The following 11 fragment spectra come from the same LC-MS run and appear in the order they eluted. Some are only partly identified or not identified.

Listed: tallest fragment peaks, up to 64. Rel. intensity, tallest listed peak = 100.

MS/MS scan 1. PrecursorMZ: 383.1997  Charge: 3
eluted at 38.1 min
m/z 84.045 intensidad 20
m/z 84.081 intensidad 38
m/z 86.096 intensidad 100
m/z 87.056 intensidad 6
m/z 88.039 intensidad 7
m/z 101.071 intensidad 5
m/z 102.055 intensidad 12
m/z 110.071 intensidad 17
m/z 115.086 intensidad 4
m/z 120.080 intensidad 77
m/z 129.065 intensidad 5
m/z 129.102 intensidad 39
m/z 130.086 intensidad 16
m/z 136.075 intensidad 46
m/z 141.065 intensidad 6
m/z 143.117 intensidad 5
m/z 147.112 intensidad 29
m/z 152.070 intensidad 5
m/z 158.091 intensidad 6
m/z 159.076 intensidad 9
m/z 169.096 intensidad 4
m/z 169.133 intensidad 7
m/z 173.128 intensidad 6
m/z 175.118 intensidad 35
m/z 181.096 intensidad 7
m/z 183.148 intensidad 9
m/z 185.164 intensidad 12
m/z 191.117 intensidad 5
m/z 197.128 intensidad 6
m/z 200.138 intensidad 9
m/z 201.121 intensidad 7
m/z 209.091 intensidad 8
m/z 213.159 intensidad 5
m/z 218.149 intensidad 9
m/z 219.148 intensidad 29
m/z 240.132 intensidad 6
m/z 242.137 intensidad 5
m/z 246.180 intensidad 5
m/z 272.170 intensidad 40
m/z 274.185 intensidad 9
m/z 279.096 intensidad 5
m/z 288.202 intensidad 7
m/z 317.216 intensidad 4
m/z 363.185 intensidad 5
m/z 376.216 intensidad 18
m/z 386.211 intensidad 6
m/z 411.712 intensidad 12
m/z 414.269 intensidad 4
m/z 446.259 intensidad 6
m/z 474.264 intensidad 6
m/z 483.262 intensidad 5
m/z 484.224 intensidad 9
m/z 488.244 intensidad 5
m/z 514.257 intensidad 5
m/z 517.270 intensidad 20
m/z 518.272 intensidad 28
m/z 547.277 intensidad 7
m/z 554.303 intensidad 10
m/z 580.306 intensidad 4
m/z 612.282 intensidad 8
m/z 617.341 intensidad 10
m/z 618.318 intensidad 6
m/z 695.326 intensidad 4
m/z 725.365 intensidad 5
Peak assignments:
ion	m/z
y1	175.12
y4	484.22
y5	612.28
y6	725.37
y6++	363.19
y7++	411.71
y1-NH3	158.09
b2-H2O	209.09
a1	102.06
immonium E-H2O	84.05
immonium L/I	86.10
immonium D	88.04
immonium Q	101.07
immonium H	110.07
ID: EPVPLQHGDR
Confidence in the match: high, 90%

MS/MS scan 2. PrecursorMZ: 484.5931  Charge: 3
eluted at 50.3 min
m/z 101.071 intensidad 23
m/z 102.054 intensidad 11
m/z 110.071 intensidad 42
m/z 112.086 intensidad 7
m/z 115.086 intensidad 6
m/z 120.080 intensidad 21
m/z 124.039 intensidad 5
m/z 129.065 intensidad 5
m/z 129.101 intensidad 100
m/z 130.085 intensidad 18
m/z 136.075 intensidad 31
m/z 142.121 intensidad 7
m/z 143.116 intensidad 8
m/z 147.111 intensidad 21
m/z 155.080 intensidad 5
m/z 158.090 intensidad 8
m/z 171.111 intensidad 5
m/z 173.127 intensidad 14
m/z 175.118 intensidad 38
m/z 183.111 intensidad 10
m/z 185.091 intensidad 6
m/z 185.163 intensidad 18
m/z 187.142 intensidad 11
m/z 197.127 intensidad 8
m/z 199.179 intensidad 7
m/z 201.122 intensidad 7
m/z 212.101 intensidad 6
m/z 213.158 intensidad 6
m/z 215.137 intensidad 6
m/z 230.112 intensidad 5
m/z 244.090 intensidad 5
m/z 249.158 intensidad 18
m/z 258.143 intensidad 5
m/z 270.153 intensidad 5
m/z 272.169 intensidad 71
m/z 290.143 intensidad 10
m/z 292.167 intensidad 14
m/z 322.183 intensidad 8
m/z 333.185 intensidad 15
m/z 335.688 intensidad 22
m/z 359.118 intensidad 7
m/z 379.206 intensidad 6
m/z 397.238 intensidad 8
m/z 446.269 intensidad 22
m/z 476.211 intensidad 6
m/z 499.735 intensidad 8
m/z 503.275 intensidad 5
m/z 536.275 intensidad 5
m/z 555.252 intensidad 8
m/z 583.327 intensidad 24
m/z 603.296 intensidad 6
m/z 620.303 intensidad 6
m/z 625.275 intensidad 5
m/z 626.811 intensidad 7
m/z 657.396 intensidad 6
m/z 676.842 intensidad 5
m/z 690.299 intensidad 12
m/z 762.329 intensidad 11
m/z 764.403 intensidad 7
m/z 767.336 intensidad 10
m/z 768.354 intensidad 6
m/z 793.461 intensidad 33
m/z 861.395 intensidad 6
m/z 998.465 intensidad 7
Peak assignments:
ion	m/z
y1	175.12
y3	333.19
y4	446.27
y5	583.33
y5++	292.17
y7	793.46
y7++	397.24
y11++	626.81
y1-NH3	158.09
y9-NH3++	503.28
b2-NH3	183.11
DDQ internal	359.12
immonium Q	101.07
immonium H	110.07
immonium R-NH3	112.09
ID: AKDDQTPLHISAR
Confidence in the match: high, 90%
Runners-up: VLLQHVHEGYEK, very low, 5%
More than one sequence is compatible with the scan.

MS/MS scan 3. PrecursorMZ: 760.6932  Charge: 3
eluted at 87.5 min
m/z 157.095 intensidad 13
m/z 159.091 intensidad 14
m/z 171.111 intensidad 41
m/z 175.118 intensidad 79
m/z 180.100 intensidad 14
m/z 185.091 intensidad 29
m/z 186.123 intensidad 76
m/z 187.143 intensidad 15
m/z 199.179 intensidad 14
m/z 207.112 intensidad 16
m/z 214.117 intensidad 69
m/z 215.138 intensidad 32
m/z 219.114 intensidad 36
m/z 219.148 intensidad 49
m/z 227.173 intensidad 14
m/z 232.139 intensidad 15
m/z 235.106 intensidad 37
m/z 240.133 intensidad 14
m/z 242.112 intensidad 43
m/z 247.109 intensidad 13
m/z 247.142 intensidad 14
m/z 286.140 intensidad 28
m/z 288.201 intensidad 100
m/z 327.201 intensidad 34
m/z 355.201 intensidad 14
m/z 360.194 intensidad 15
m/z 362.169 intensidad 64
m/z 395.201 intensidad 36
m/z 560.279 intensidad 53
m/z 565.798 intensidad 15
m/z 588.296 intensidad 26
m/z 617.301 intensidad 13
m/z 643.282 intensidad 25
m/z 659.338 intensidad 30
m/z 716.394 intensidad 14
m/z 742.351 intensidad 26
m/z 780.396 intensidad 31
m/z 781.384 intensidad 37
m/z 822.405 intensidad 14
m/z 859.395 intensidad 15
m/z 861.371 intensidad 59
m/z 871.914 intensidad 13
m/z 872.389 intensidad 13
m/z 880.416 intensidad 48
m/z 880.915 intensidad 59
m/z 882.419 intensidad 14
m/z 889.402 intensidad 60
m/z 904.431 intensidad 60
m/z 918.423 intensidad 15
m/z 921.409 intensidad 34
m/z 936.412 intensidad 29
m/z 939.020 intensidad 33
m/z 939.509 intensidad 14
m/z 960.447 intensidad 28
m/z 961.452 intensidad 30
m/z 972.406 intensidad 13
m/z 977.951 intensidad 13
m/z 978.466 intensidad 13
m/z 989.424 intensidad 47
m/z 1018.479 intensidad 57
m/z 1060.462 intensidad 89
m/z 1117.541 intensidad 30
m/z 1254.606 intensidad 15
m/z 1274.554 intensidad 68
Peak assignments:
ion	m/z
y1	175.12
y2	232.14
y6	617.30
y9	889.40
y10	960.45
b2	247.11
b3	360.19
b9	918.42
y9-NH3	872.39
a2	219.11
y10 M+1	961.45
ID: M(ox)VLAVSDGELTSTAGSQAQGEGR
Confidence in the match: high, 90%
Probably co-isolated: ASTIM(ox)PSSSFHVNPTSSEDLR (3+, m/z 760.36): y2 288.20, y8 904.43, y9 1018.48, y10 1117.54, y11 1254.61

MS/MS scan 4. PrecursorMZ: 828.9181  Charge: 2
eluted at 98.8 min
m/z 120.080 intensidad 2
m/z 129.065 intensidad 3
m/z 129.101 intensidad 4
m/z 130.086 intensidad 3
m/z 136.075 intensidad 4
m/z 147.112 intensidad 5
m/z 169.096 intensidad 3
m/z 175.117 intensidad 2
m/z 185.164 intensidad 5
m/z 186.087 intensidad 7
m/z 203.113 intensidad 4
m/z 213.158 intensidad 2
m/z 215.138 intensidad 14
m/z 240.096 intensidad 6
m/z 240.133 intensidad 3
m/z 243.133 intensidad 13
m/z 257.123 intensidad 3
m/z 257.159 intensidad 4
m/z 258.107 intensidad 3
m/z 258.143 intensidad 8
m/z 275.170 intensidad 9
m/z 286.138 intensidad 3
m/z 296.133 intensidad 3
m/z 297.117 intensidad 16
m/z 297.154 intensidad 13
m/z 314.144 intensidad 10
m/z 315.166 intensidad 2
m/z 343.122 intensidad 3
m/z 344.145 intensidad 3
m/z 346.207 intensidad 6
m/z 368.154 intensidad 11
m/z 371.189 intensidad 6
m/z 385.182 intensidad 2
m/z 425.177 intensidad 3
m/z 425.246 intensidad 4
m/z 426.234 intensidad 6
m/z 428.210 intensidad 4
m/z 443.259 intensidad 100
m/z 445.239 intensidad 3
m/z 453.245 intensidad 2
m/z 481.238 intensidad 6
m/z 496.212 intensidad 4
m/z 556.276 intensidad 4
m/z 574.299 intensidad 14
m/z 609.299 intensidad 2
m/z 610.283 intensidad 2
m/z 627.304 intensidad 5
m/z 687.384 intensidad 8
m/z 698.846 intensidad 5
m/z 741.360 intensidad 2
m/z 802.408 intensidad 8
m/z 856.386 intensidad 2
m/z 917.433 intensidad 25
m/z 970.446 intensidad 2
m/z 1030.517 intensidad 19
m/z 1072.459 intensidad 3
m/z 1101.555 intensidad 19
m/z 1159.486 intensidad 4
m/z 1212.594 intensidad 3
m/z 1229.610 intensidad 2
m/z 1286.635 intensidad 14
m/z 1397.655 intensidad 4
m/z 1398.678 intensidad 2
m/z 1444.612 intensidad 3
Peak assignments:
ion	m/z
y1	147.11
y2	275.17
y3	346.21
y4	443.26
y5	574.30
y6	687.38
y7	802.41
y8	917.43
y9	1030.52
y10	1101.56
y11	1229.61
y12	1286.64
b2	243.13
b3	371.19
b4	428.21
b6	627.30
b9	970.45
y1-H2O	129.10
y1-NH3	130.09
y2-H2O	257.16
y2-NH3	258.14
y4-H2O	425.25
y4-NH3	426.23
y11-NH3	1212.59
y13-NH3	1397.66
y13-H2O++	698.85
b6-H2O	609.30
b6-NH3	610.28
a2	215.14
PA internal	169.10
QG internal	186.09
EQ-H2O internal	240.10
GQA internal	257.12
EQ internal	258.11
PAQ internal	297.15
QGQ internal	314.14
IDD internal	344.15
QGQA internal	385.18
ID: LEQGQAIDDLMPAQK
Confidence in the match: very high, 99%

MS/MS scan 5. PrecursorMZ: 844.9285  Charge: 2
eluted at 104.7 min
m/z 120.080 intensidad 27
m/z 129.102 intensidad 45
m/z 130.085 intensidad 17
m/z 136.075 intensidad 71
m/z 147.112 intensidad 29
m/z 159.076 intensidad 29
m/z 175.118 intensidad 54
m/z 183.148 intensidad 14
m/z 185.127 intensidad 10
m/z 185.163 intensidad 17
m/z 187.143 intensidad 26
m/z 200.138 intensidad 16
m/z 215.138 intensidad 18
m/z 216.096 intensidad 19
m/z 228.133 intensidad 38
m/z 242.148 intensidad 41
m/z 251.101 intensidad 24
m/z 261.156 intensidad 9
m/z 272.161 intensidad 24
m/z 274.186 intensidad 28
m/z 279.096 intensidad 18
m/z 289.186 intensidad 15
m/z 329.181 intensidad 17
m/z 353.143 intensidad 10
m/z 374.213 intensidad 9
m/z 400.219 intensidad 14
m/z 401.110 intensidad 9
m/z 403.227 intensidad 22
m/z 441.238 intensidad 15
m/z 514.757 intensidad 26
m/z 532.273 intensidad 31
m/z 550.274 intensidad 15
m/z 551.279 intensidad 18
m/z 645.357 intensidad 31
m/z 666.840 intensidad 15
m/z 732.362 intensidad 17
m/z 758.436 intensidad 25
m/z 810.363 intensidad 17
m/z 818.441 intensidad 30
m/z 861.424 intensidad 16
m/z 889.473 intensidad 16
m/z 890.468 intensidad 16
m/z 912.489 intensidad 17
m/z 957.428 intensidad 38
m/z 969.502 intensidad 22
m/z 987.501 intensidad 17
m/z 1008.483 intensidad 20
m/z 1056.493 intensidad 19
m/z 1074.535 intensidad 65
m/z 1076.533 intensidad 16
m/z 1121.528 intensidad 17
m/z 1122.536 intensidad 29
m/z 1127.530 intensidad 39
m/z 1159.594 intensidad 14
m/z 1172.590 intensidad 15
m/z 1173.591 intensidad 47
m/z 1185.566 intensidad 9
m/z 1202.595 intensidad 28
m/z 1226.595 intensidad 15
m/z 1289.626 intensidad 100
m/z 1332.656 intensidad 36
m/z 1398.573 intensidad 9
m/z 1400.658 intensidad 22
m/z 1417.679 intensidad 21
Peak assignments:
ion	m/z
y1	175.12
y2	274.19
y3	403.23
y4	532.27
y5	645.36
y6	758.44
y8	987.50
y9	1074.54
y10	1202.60
y11	1289.63
y12	1417.68
b2	159.08
b3	272.16
b4	400.22
y8-H2O	969.50
y10-NH3	1185.57
y12-NH3	1400.66
LQS internal	329.18
ID: SALQSQSNDLLEEVR
Confidence in the match: very high, 99%
Probably co-isolated: YDGQVAVFGSDFQEK (2+, m/z 845.39): y1 147.11, b2 279.10, y4 551.28, y7 810.36, y8 957.43, y9 1056.49, y10 1127.53, y11 1226.60

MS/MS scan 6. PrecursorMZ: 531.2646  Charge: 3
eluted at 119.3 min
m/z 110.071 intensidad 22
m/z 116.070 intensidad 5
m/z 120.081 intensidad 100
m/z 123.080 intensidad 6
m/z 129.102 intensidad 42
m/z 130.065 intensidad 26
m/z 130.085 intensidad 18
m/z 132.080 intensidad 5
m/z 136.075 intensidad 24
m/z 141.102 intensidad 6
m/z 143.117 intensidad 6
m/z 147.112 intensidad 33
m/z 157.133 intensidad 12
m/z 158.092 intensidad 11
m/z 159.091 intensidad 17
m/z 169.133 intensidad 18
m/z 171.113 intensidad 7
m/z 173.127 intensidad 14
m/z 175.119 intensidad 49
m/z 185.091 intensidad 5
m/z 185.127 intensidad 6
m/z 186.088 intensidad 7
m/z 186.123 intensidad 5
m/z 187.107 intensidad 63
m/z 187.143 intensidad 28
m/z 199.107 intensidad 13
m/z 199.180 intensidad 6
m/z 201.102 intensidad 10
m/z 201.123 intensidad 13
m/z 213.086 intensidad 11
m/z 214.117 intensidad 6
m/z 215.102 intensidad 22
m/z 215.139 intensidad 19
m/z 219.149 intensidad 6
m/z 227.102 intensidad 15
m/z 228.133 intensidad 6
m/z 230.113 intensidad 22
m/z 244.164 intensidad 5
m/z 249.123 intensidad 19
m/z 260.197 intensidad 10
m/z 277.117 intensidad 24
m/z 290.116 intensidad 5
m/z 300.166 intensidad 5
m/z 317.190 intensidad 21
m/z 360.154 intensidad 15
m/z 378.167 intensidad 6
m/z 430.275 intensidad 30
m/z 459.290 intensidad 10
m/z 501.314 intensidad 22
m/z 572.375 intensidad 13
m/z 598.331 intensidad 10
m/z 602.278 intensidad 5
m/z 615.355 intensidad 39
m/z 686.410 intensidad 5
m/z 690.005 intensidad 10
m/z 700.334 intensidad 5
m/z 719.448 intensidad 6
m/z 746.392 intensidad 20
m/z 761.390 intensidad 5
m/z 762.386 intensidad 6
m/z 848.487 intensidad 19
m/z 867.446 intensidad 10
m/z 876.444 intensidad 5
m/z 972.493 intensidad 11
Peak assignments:
ion	m/z
y1	175.12
y3	317.19
y4	430.28
y5	501.31
y6	615.36
y7	746.39
y9	972.49
b2	277.12
b3	378.17
y1-NH3	158.09
y3-NH3	300.17
y6-NH3	598.33
b3-H2O	360.15
b5-H2O	602.28
a2	249.12
immonium F	120.08
ID: FETLEPEMNALAAR
Confidence in the match: very high, 99%

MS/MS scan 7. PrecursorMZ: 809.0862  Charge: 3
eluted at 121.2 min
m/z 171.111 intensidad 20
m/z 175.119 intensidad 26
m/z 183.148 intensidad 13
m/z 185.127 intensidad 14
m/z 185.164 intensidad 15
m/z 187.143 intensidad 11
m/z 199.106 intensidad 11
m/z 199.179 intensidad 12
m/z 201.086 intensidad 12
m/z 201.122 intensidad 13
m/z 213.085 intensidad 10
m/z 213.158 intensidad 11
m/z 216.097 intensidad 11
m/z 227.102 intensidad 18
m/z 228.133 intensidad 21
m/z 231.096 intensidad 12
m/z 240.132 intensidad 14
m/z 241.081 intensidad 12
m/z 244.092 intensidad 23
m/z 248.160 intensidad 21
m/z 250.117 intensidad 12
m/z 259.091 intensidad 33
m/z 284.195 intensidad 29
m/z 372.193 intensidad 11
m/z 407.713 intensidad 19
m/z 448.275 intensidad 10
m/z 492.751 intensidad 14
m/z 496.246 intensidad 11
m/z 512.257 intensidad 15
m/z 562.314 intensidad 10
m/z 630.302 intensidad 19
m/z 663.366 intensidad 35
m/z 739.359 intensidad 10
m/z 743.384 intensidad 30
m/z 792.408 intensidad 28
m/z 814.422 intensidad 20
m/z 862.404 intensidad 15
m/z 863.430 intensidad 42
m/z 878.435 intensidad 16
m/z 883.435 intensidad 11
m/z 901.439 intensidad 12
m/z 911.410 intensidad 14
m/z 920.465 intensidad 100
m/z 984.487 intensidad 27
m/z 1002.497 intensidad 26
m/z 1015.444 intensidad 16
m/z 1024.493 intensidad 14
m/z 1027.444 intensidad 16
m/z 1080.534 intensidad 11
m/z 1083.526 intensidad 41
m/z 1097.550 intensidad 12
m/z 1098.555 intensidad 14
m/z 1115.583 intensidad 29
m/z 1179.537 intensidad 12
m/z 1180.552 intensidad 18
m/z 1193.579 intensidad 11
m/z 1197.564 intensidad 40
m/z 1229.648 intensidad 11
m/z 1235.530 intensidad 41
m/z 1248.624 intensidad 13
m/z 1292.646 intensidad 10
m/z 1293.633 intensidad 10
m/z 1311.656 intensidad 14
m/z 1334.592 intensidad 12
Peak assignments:
ion	m/z
y2	248.16
y4	448.28
y5	562.31
y6	663.37
y7	792.41
y9	920.47
y10	1083.53
y11	1197.56
b5	630.30
b6	743.38
b6++	372.19
b7	814.42
b7++	407.71
b9	1002.50
b10	1115.58
y11-NH3	1180.55
y12-H2O	1292.65
y12-NH3	1293.63
b8-H2O	883.44
b9-H2O	984.49
b9-H2O++	492.75
b10-NH3	1098.56
b20-H2O++	1080.53
IA internal	185.13
AE internal	201.09
TV internal	201.12
ET-H2O internal	213.09
TN internal	216.10
LN internal	228.13
ET internal	231.10
ID: KNQMQIASTLLNYGAETNTVTK
Confidence in the match: very high, 99%

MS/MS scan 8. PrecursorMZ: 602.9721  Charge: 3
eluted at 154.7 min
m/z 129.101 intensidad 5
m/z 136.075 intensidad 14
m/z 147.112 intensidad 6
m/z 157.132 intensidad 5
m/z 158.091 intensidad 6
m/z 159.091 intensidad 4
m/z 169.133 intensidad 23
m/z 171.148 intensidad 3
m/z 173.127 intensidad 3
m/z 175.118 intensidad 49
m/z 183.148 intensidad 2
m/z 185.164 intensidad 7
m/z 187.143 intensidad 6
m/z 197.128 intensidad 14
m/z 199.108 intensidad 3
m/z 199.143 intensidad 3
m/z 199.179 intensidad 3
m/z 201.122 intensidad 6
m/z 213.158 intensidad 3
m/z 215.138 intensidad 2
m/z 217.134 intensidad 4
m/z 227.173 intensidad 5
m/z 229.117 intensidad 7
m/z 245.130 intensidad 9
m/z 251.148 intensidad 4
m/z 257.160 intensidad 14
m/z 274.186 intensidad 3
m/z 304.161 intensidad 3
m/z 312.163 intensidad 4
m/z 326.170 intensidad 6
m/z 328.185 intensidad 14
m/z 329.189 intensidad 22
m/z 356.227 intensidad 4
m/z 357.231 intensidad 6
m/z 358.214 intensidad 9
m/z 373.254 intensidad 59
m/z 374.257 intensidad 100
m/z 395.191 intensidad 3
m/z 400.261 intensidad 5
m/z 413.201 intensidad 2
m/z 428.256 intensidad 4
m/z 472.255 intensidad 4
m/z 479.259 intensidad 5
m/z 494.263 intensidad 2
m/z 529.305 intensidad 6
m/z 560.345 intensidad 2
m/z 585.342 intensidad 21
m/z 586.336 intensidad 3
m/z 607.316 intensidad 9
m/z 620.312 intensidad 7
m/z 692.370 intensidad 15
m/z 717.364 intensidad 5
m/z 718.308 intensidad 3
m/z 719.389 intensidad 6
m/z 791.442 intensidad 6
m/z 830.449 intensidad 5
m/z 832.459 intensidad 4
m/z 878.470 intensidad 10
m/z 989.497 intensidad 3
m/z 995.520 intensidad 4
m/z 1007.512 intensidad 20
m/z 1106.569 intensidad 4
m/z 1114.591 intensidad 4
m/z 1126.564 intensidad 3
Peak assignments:
ion	m/z
y1	175.12
y6	718.31
b2	213.16
y1-NH3	158.09
b3-H2O	358.21
b6-H2O	717.36
b7-H2O	830.45
a2	185.16
immonium Y	136.08
ID: VLYVMELLQNQDEGR
Confidence in the match: low, 60%

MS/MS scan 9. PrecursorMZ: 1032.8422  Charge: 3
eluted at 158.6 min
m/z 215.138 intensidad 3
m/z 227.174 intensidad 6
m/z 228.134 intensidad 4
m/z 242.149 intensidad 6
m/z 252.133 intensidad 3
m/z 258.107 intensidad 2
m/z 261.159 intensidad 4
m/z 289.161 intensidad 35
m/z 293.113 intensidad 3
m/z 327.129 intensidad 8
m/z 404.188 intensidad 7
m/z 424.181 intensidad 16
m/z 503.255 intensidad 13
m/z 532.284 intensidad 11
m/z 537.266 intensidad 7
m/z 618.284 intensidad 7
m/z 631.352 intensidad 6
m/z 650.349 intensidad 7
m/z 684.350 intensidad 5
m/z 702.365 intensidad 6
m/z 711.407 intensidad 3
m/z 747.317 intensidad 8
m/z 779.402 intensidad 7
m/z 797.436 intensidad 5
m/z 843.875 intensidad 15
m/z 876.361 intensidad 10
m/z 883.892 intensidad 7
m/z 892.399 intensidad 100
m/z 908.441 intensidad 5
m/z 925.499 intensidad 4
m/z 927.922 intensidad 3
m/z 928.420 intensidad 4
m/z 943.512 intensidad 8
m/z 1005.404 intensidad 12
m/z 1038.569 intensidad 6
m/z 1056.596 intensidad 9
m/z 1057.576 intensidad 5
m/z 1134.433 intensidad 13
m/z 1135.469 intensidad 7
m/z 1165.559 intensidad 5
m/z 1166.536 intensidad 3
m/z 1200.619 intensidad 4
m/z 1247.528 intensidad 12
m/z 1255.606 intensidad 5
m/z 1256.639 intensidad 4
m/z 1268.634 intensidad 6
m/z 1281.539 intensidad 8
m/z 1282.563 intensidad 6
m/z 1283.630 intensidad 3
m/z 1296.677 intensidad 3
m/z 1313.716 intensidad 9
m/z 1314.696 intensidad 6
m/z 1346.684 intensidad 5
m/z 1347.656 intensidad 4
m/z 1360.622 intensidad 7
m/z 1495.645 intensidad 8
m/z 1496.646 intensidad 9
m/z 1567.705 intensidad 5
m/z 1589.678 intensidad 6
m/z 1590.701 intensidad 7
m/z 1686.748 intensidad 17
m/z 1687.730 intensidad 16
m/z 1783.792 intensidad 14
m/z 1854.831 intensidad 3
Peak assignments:
ion	m/z
y2	289.16
y3	404.19
y4	503.26
y4++	252.13
y5	618.28
y6	747.32
y7	876.36
y8	1005.40
y9	1134.43
y10	1247.53
y11	1360.62
y14	1589.68
y15	1686.75
y15++	843.88
y16	1783.79
y16++	892.40
y17	1854.83
y17++	927.92
b2	227.17
b7	702.37
b9	943.51
b10	1056.60
b12	1313.72
y16-NH3++	883.89
b7-H2O	684.35
b8-H2O	797.44
b9-H2O	925.50
b10-H2O	1038.57
b12-NH3	1296.68
LT internal	215.14
IQ internal	242.15
PGGD internal	327.13
PPGGD internal	424.18
PPGGDI internal	537.27
y17++ M+1	928.42
ID: LLTATDSIQLWAPPGGDILEEEEDVDNR
Confidence in the match: very high, 99%

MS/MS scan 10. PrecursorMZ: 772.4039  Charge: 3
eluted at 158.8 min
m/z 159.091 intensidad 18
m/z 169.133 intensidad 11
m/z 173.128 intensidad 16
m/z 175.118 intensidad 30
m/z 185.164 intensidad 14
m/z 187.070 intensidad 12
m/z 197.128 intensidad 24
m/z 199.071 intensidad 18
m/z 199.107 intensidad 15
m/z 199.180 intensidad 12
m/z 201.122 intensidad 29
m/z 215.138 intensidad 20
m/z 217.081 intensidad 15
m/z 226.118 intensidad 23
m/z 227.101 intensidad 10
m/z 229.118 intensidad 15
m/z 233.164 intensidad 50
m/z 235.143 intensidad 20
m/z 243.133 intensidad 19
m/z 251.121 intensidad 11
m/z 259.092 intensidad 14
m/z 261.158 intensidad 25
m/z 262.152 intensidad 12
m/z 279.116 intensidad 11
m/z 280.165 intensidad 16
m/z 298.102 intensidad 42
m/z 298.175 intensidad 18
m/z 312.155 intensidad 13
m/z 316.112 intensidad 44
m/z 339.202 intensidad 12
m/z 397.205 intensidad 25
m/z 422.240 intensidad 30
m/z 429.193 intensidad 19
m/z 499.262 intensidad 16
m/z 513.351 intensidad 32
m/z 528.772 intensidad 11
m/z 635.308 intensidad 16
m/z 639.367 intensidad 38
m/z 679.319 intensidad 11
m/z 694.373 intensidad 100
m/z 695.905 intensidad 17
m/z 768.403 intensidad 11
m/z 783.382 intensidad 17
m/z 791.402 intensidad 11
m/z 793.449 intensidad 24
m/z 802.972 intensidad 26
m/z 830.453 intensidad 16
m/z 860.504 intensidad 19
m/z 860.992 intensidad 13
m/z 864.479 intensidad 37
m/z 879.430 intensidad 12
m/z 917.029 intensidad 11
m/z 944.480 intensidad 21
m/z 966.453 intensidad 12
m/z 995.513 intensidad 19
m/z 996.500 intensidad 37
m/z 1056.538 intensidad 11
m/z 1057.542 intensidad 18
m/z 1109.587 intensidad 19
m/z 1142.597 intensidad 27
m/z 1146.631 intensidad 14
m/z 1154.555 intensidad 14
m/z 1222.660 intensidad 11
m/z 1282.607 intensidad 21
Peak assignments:
ion	m/z
y3	397.21
y3++	199.11
y6	694.37
y7	793.45
y8	864.48
y9	995.51
y10	1142.60
b2	261.16
b6	635.31
b10-H2O	1056.54
a2	233.16
VPT-H2O internal	280.17
VPT internal	298.18
PQI internal	339.20
ID: FLSSEAPQITVFMAVPTVYSK
Confidence in the match: high, 90%

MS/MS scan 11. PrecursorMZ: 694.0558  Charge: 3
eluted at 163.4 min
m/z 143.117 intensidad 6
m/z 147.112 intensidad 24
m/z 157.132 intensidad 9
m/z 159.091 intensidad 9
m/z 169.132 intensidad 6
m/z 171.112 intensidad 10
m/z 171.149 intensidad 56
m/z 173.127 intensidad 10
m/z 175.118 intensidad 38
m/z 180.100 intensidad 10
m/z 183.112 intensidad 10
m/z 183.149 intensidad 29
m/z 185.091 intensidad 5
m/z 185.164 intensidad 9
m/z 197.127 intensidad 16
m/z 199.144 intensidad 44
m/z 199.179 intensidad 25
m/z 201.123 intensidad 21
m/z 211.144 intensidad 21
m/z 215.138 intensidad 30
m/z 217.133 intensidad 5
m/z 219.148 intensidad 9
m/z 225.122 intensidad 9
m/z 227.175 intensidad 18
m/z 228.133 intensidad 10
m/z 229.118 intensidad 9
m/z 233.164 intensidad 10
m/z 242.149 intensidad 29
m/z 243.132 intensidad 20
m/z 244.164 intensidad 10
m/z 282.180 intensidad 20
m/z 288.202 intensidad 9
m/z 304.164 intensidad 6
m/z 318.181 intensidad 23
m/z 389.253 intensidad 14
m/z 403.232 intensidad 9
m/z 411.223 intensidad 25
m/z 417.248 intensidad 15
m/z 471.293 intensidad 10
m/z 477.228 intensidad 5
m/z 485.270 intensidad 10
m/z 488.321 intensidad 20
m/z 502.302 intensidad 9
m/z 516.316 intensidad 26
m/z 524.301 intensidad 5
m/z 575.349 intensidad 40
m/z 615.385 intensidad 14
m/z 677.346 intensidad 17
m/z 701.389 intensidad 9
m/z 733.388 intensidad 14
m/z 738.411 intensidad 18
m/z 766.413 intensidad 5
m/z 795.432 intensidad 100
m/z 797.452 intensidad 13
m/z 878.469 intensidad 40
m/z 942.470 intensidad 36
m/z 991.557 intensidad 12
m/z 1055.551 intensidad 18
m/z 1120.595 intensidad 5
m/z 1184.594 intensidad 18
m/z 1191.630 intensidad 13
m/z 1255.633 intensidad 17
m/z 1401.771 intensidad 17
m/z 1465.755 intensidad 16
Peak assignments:
ion	m/z
y1	175.12
y2	288.20
y4	488.32
y5	575.35
y6	738.41
y7	795.43
y8	942.47
y9	1055.55
y10	1184.59
y11	1255.63
y13	1465.76
y13++	733.39
b2	199.14
b5	516.32
b6	615.39
y4-NH3	471.29
y8-CH4SO	878.47
y9-CH4SO	991.56
y10-CH4SO	1120.60
y11-CH4SO	1191.63
y13-CH4SO	1401.77
y13-CH4SO++	701.39
a2	171.15
LG-CO internal	143.12
VP-CO internal	169.13
LG internal	171.11
TV-CO internal	173.13
TV-H2O internal	183.11
PL-CO internal	183.15
VP internal	197.13
TV internal	201.12
PL internal	211.14
EI-CO internal	215.14
EI-H2O internal	225.12
EI internal	243.13
PLA internal	282.18
GFV internal	304.16
LGF internal	318.18
PLAE internal	411.22
VLGF internal	417.25
ID: VVLGFVPLAEIM(ox)GYSTVLR
Confidence in the match: very high, 99%

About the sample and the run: The sample was prepared from Mus musculus. Recorded for this sample: treatment: proximity labeling with Lamp1 bait. Proteins were cut into peptides with trypsin. MS/MS on Q Exactive, fragmentation by HCD.